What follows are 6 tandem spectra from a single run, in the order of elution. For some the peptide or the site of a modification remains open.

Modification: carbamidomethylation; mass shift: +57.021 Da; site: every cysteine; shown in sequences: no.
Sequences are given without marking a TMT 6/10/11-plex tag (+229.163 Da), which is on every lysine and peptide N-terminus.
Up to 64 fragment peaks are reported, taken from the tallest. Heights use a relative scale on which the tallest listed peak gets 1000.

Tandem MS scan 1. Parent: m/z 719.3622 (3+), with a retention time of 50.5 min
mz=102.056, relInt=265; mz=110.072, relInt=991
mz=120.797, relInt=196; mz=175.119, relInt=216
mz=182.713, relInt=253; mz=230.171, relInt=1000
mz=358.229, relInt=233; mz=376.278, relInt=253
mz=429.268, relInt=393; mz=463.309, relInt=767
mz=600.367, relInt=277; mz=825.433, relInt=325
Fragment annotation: y1 +K at 376.278; y2 +S at 463.309; y3 +H at 600.367; b1 +Q at 358.229; b2 +A at 429.268; b6-H3PO4 at 825.433; E immonium at 102.056; H immonium at 110.072; cleaved tag at 230.171
Candidate peptides: {"QAPS(+79.97)TELSTSSSAHSK": "very weak", "QAPST(+79.97)ELSTSSSAHSK": "very weak", "QAPSTELSTSSS(+79.97)AHSK": "very weak", "QAPSTELS(+79.97)TSSSAHSK": "very weak"}

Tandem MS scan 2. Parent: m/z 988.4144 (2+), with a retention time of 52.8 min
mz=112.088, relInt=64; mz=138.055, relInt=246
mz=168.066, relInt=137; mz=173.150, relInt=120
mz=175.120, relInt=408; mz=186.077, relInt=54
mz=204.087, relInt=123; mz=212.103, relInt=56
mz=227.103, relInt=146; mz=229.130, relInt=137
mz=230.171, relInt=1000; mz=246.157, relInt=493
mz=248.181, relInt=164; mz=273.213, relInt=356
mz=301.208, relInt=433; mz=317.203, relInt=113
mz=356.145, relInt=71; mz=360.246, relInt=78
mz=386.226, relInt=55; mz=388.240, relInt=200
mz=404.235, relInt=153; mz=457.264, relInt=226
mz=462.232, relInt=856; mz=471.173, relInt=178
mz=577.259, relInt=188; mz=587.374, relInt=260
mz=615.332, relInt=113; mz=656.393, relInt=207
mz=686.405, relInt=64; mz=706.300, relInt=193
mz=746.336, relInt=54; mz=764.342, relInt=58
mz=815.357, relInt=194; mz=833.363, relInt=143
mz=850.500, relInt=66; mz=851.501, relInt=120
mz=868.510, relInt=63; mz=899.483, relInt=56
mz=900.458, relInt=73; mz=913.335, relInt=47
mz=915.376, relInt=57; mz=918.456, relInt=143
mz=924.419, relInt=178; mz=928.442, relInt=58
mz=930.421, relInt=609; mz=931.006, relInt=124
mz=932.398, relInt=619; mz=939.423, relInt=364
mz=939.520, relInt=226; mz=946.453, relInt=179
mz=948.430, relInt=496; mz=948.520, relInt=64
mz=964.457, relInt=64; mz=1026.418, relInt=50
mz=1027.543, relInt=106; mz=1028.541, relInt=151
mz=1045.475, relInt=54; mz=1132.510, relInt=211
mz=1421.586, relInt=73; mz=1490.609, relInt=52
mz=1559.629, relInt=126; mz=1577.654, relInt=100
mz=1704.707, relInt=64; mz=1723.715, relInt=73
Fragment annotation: y1 +R at 175.120; y2 +A at 246.157; y4 +SE at 462.232; y5 +D at 577.259; y6 +E at 706.300; y8 +PE at 932.398; y9 +I at 1045.475; y10 +S at 1132.510; y12 +CE at 1421.586; b1 +A at 301.208; b2 +S at 388.240; y2-NH3 at 229.130; y8-NH3 at 915.376; y13-H3PO4 at 1490.609; y14-H3PO4 at 1577.654; b3-H3PO4 at 457.264; b5-H3PO4 at 746.336; b6-H3PO4 at 833.363; b6-H2O at 913.335; b7-H3PO4 at 946.453; b7-H2O at 1026.418; a1 at 273.213; a2 at 360.246; p-H3PO4++ at 939.423; int. PE at 227.103; int. PEE at 356.145; int. PEED at 471.173; R-NH3 immonium at 112.088; cleaved tag at 230.171
Candidate peptides: {"ASS(+79.97)CESIPEEDSEAR": "very strong"}
Molecular formula: C72[13C]4H124N20[15N]O36PS; Theoretical neutral mass: 1974.8081 Da; Source protein: A-kinase anchor protein SPHKAP (Sphkap, Q6NSW3)

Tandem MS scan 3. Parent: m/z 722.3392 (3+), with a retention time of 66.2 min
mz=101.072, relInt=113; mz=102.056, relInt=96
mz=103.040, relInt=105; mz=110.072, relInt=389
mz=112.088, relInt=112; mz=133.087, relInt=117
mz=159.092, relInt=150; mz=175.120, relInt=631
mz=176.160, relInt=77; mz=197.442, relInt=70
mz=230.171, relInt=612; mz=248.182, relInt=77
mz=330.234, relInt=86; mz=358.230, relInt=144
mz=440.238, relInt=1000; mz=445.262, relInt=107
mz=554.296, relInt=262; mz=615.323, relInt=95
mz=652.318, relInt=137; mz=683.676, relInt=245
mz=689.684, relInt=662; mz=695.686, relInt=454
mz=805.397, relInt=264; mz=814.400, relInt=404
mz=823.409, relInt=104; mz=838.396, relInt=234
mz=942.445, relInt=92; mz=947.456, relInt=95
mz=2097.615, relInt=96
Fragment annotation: y1 +R at 175.120; y3 +HQ at 440.238; y5 +PD at 652.318; y6 +W at 838.396; y8++ +LR at 554.296; b1 +Q at 358.230; b2 +S at 445.262; b9-H3PO4++ at 615.323; b12-H3PO4++ at 814.400; a1 at 330.234; p-H3PO4+++ at 689.684; Q immonium at 101.072; E immonium at 102.056; H immonium at 110.072; R-NH3 immonium at 112.088; W immonium at 159.092; cleaved tag at 230.171
Candidate peptides: {"QSS(+79.97)SETELRWPDHQR": "weak", "QSSS(+79.97)ETELRWPDHQR": "weak", "QSSSET(+79.97)ELRWPDHQR": "very weak"}
Source protein: cAMP-regulated phosphoprotein 21 (Arpp21, Q9DCB4)

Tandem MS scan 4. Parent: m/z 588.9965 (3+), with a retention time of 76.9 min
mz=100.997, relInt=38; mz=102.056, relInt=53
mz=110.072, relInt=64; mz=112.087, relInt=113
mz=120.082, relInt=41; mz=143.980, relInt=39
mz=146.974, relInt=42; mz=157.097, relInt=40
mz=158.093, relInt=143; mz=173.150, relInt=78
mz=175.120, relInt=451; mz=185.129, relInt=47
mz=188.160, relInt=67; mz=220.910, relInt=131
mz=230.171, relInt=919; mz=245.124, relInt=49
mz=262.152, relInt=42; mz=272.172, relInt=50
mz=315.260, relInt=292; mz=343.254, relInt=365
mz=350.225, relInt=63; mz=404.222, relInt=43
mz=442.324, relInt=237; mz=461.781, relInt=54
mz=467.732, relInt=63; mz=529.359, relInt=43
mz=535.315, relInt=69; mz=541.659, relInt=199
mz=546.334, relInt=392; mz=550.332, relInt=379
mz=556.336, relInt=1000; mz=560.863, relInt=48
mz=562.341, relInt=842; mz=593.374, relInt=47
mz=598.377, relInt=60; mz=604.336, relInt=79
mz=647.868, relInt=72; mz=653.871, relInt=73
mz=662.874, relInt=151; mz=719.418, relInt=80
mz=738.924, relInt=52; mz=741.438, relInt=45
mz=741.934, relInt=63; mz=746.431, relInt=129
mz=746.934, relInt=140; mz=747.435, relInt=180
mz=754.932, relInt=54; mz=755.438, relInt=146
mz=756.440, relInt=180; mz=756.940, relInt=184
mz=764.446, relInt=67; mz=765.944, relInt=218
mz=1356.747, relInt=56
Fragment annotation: y1 +R at 175.120; y2 +S at 262.152; y6++ at 461.781; y7++ +F at 535.315; b1 +I at 343.254; b2 +V at 442.324; b3 +S at 529.359; y1-NH3 at 158.093; y2-NH3 at 245.124; y10-H3PO4++ at 662.874; b4-H3PO4 at 598.377; a1 at 315.260; p-H3PO4+++ at 556.336; R-NH3 immonium at 112.087; F immonium at 120.082; cleaved tag at 230.171
Candidate peptides: {"IVSS(+79.97)FKTTTSR": "strong"}
Molecular formula: C69[13C]8H132N17[15N]2O25P; Theoretical neutral mass: 1763.9588 Da; Source protein: WD repeat-containing protein 37 (Wdr37, Q8CBE3)

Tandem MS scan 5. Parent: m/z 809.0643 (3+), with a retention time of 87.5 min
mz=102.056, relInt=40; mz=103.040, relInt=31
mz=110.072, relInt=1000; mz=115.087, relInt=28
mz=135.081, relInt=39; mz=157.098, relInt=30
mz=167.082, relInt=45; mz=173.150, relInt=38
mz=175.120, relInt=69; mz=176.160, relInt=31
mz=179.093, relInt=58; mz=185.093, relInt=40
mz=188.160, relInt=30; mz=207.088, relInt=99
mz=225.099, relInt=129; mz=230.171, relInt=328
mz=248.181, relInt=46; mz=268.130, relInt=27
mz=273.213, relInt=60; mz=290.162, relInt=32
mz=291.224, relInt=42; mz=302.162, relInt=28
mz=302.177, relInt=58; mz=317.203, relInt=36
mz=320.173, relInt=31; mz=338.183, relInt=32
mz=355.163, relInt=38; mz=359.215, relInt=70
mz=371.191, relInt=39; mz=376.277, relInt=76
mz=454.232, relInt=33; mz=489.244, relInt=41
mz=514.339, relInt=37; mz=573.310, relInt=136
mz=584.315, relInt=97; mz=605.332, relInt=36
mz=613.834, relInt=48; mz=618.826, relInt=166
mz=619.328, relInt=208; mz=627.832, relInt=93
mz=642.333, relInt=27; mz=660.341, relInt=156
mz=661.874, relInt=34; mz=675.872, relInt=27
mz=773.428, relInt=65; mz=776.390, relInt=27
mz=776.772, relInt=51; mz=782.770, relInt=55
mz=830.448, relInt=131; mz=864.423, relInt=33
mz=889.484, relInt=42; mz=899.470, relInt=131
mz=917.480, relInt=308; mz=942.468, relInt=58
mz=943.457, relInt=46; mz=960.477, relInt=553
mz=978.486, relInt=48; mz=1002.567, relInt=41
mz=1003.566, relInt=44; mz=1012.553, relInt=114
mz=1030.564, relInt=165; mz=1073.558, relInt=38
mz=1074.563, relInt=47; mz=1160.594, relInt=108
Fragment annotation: y1 +R at 175.120; b1 +E at 359.215; b3 +VD at 573.310; b4 +S at 660.341; b5 +L at 773.428; b6 +G at 830.448; b7 +S at 917.480; b8 +I at 1030.564; b9++ +H at 584.315; b10++ +S at 627.832; y5-H3PO4 at 489.244; y8-H3PO4 at 776.390; y10-H3PO4 at 960.477; y11-H3PO4 at 1073.558; y12-H3PO4 at 1160.594; b4-H2O at 642.333; b7-H2O at 899.470; b8-H2O at 1012.553; b10-H2O++ at 618.826; a7 at 889.484; a8 at 1002.567; int. PS-CO at 157.098; int. PS-H2O at 167.082; int. PS at 185.093; int. HS-H2O at 207.088; int. HS at 225.099; int. SIH-H2O at 320.173; int. SIH at 338.183; E immonium at 102.056; H immonium at 110.072; cleaved tag at 230.171; b10-H2O++ isotope at 619.328; a8 isotope at 1003.566; y11-H3PO4 isotope at 1074.563
Candidate peptides: {"EVDSLGSIHSIPSTSVS(+79.97)TGSR": "very weak", "EVDSLGSIHSIPSTSVSTGS(+79.97)R": "very weak", "EVDSLGSIHSIPSTSVST(+79.97)GSR": "very weak", "EVDSLGSIHSIPSTS(+79.97)VSTGSR": "very weak"}
Source protein: Serine/threonine-protein kinase TAO3 (Taok3, Q8BYC6)

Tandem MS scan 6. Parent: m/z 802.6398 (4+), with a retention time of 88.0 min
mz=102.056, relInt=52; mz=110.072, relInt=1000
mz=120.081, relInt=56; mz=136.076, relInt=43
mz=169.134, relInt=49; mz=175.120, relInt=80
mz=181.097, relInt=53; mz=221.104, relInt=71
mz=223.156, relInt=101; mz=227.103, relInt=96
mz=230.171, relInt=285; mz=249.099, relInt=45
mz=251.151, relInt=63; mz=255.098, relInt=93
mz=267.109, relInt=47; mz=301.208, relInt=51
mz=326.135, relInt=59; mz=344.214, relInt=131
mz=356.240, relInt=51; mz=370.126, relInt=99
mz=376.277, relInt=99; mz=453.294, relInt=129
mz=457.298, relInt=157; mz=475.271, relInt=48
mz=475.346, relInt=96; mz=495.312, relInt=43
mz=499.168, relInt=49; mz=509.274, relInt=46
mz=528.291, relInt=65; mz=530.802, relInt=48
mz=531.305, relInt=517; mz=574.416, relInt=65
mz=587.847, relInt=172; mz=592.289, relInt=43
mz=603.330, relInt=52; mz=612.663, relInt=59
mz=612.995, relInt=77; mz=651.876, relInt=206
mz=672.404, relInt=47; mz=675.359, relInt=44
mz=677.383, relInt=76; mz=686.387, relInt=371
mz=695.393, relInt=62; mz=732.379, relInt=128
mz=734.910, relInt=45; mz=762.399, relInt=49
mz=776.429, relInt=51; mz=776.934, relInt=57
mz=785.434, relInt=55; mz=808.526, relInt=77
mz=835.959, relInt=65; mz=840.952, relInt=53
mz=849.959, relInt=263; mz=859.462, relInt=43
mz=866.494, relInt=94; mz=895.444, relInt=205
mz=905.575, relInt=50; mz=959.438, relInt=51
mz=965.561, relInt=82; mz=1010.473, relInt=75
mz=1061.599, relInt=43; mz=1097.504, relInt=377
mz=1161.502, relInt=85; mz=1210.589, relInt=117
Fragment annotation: y1 +R at 175.120; y6 at 592.289; y9 +YGF at 959.438; y11 +SD at 1161.502; b1 +A at 301.208; b3 +SS at 475.271; b6 +KND at 1061.599; b6++ at 531.305; b7++ +L at 587.847; b8++ +Q at 651.876; y6-CH4SO at 528.291; y7-CH4SO at 675.359; y8-CH4SO at 732.379; y9-CH4SO at 895.444; y10-CH4SO at 1010.473; y11-CH4SO at 1097.504; y12-CH4SO at 1210.589; b9-H3PO4++ at 686.387; b10-H3PO4++ at 734.910; b11-H3PO4++ at 785.434; b12-H3PO4++ at 849.959; int. HI-CO at 223.156; int. EH-H2O at 249.099; int. HI at 251.151; int. EH at 267.109; E immonium at 102.056; H immonium at 110.072; F immonium at 120.081; Y immonium at 136.076; cleaved tag at 230.171
Candidate peptides: {"ASSKNDLQS(+79.97)PTEHISDYGFGGVM(+15.99)GR": "strong", "ASSKNDLQSPT(+79.97)EHISDYGFGGVM(+15.99)GR": "very weak"}
Molecular formula: C128[13C]8H214N35[15N]2O48PS; Theoretical neutral mass: 3206.5109 Da; Source protein: SLIT-ROBO Rho GTPase-activating protein 3 (Srgap3, Q812A2)

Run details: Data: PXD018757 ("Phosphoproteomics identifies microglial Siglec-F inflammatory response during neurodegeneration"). The analysed material came from Mus musculus. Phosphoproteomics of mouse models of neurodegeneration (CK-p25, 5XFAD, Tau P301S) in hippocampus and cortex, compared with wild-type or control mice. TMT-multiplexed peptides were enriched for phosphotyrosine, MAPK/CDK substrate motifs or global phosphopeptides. Peptides were produced with trypsin as the protease. The method of fragmentation was HCD.